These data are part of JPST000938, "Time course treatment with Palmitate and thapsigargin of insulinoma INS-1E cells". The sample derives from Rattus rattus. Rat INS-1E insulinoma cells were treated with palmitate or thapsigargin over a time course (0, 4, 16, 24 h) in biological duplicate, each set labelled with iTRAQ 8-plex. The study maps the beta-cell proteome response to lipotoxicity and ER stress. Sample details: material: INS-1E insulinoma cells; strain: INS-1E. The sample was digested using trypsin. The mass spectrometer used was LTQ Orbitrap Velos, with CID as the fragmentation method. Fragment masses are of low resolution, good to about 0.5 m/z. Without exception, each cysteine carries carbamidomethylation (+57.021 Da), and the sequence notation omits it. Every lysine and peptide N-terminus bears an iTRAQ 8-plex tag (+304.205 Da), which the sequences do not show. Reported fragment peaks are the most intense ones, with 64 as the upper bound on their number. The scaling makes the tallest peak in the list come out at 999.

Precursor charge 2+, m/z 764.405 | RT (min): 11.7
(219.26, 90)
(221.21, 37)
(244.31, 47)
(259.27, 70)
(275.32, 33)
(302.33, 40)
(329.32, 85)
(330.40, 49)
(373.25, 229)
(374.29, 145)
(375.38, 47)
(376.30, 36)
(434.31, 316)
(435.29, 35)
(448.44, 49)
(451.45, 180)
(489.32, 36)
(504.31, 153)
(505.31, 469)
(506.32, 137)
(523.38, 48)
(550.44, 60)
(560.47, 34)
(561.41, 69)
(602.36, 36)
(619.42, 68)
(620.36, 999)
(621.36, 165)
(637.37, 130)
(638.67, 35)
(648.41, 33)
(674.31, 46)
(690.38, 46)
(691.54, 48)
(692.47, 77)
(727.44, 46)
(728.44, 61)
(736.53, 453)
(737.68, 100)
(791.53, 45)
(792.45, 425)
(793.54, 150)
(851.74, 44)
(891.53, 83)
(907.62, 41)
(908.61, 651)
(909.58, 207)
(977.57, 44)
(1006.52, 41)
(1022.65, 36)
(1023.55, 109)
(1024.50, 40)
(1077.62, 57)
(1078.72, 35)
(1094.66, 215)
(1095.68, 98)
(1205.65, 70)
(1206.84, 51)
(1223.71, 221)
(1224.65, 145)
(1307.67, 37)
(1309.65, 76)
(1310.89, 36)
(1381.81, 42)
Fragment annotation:
y1 +K 451.45
y3 +GE 637.37
y4 +V 736.53
y6 +GD 908.61
y7 +N(+0.98) 1023.55
y8 +A 1094.66
b1 +E 434.31
b2 +A 505.31
b3 +N(+0.98) 620.36
b5 +GD 792.45
b6 +V 891.53
y3-H2O 619.42
y7-NH3 1006.52
b3-H2O 602.36
b1 M+1 435.29
b2 M+1 506.32
b3 M+1 621.36
y4 M+1 737.68
b5 M+1 793.54
y6 M+1 909.58
y7 M+1 1024.50
y8 M+1 1095.68
Best match: EAN(+0.98)GDVGEK
Certainty: high
Modified residues: deamidation on N3; Chemical formula: C50[13C]14H106N16[15N]2O24; Explained intensity: 65%; Bond coverage: 6 of 8; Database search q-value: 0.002; Residues whose order the peaks leave open: G4-D5, G7-E8